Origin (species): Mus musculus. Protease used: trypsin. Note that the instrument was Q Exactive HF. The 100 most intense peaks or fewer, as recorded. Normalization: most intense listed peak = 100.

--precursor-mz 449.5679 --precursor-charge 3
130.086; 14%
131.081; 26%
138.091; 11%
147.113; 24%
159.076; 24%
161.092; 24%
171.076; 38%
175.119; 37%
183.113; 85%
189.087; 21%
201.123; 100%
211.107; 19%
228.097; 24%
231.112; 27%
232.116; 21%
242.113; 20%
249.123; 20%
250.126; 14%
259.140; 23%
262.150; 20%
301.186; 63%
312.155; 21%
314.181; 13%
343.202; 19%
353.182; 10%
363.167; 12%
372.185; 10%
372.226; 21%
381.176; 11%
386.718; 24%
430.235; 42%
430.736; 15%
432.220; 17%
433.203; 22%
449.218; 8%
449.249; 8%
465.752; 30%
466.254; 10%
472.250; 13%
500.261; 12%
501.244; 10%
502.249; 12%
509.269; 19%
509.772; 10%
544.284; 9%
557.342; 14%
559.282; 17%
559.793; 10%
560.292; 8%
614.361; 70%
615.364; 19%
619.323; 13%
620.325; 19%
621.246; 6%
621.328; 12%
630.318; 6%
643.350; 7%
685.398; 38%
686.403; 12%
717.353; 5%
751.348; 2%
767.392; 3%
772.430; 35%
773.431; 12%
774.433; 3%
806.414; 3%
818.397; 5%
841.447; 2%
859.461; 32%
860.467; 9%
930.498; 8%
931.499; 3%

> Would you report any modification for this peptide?
Modifications to report: none.

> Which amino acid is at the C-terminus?
That is lysine (K).

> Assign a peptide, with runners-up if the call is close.
EVTSASSAGGKAPGK
Probability correct: 99%

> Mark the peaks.
147.113 y1, 301.186 y3, 372.226 y4, 557.342 y6, 614.361 y7, 685.398 y8, 343.202 y8^2+, 772.430 y9, 386.718 y9^2+, 859.461 y10, 430.235 y10^2+, 930.498 y11, 465.752 y11^2+, 509.269 y12^2+, 559.793 y13^2+, 130.086 y1-NH3, 841.447 y10-H2O, 500.261 y12-H2O^2+, 211.107 b2-H2O, 312.155 b3-H2O, 201.123 a2, 131.081 int. SA-CO, 159.076 int. SA, 161.092 int. TS-CO, 171.076 int. TS-H2O, 189.087 int. TS, 314.181 int. AGGK, 430.736 y10^2+ 13C, 466.254 y11^2+ 13C, 509.772 y12^2+ 13C, 560.292 y13^2+ 13C, 615.364 y7 13C, 686.403 y8 13C, 773.431 y9 13C, 774.433 y9 13C2, 860.467 y10 13C, 931.499 y11 13C

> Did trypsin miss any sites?
1, located after K11.